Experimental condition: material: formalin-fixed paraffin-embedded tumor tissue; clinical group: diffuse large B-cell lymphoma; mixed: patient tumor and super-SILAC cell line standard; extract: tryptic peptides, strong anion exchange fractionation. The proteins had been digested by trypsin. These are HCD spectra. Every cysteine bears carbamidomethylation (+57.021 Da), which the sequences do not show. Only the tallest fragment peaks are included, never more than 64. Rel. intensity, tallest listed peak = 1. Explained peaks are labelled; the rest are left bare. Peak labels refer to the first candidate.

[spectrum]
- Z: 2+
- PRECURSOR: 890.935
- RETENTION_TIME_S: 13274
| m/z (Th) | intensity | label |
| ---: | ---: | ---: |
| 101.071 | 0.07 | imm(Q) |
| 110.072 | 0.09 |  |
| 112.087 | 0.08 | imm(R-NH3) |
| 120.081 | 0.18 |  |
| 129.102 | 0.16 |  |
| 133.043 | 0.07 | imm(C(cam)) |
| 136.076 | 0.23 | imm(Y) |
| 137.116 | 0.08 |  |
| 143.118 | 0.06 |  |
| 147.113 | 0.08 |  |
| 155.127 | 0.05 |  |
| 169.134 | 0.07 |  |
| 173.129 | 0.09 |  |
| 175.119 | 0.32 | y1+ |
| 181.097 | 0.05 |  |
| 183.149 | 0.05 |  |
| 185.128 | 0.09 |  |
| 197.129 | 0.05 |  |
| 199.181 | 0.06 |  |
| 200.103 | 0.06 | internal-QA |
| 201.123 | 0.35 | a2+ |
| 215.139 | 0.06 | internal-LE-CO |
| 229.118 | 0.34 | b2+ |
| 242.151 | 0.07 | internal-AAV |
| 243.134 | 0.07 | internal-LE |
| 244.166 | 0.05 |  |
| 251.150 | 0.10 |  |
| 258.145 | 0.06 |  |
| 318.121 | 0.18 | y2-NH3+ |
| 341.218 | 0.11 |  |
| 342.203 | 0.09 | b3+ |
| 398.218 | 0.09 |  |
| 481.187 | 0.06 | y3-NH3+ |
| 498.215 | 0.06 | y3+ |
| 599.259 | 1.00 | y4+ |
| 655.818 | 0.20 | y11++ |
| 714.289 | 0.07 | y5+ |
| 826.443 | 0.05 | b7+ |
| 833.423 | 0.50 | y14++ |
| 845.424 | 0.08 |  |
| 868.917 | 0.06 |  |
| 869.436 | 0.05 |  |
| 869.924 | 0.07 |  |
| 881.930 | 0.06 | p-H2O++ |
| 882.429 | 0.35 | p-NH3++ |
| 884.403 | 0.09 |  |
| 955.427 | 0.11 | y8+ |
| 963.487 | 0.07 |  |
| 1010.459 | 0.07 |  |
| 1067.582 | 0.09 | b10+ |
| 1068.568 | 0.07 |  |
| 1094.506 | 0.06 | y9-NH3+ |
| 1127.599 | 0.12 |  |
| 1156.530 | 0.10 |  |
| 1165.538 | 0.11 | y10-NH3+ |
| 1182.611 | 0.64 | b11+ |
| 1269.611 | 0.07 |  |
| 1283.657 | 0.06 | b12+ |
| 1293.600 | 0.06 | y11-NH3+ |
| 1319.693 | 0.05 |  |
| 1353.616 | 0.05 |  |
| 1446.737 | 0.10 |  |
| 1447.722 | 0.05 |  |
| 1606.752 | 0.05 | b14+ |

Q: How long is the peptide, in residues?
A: Peptide length = 15 residues.

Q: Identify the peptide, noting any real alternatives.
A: DILEQARAAVDTYCR 99%

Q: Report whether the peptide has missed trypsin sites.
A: Missed after R7; count 1.

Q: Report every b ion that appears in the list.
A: b2, b3, b7, b10, b11, b12 and b14.